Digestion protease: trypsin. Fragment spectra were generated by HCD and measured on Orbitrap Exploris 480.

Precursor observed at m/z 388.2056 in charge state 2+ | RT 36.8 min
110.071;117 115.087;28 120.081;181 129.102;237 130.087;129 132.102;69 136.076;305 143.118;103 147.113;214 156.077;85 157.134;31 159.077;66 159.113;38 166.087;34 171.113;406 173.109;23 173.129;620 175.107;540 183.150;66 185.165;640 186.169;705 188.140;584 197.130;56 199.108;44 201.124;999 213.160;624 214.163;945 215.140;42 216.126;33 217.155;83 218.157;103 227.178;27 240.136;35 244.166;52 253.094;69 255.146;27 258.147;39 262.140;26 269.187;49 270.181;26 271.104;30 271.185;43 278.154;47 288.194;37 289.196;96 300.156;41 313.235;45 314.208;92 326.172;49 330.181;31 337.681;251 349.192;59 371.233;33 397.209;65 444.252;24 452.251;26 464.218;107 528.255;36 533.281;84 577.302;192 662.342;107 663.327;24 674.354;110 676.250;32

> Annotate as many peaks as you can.
147.113  y1 +K
278.154  y2 +M
349.192  y3 +A
464.218  y4 +D
577.302  y5 +L
674.354  y6 +P
337.681  y6++
199.108  b2 +TP
129.102  y1-H2O
130.087  y1-NH3
171.113  a2

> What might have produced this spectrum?
TPLDAMK
Confidence: confident, 99%